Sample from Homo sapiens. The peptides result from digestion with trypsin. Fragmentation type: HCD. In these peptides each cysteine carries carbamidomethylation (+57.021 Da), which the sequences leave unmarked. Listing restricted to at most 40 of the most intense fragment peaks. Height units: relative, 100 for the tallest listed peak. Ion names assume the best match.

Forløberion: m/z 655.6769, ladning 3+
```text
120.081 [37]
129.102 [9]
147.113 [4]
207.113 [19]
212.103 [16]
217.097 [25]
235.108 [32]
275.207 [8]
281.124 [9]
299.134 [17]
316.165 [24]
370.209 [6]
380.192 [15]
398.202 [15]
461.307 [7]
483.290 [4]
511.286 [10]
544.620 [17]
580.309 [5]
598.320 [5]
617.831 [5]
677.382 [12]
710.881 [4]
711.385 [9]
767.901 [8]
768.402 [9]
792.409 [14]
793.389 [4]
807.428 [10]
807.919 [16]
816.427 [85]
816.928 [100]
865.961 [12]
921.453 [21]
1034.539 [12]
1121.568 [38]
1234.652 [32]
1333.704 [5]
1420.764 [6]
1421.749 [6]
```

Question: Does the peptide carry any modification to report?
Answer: None to report.

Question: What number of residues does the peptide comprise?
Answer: A total of 18 residues.

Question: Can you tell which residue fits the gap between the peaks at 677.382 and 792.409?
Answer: The gap comes to 115.027. The residue that fits is aspartate (D), residue mass 115.027.

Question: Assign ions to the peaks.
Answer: y1 147.113; y2 275.207; y4 461.307; y6 677.382; y7 792.409; y8 921.453; y9 1034.539; y10 1121.568; y11 1234.652; y11 2+ 617.831; y13 1420.764; y13 2+ 710.881; y14 2+ 767.901; y15 2+ 816.427; y15 3+ 544.620; y16 2+ 865.961; b2 235.108; y1-H2O 129.102; y15-H2O 2+ 807.428; y15-NH3 2+ 807.919; b2-H2O 217.097; b3-H2O 316.165; a2 207.113; internal PN 212.103; internal PNS-H2O 281.124; internal PNS 299.134; internal SVPN 398.202; internal PNSVL 511.286; internal PNSVLS 598.320; immonium F 120.081; y14 2+ isotope 768.402; y15 2+ isotope 816.928

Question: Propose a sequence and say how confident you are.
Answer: FSVPNSVLSLEDSESVKK, very high